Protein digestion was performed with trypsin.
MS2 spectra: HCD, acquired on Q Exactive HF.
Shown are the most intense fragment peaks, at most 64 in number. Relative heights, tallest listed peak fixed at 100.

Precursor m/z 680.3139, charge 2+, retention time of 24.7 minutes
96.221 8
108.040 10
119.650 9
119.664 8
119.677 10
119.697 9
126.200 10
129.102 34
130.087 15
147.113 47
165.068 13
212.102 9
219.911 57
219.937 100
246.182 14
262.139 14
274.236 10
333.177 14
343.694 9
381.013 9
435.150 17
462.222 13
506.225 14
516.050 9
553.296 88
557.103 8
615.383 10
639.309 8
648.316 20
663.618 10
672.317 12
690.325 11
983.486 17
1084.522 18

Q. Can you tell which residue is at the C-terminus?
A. That is lysine (K).

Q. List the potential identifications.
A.
1) M(+15.99)QTGHVEVEADK [high]

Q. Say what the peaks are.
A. 129.10 = y1-18 | 130.09 = y1-17 | 147.11 = y1 | 212.10 = b2-64 | 262.14 = y2 | 333.18 = y3 | 462.22 = y4 | 648.32 = p-64(2+) | 672.32 = y6-18 | 690.33 = y6 | 983.49 = y9 | 1084.52 = y10

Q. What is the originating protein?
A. Aspartyl-tRNA synthetase, mitochondrial, isoform D (AspRS-m, M9PDL2), residues 545 to 556.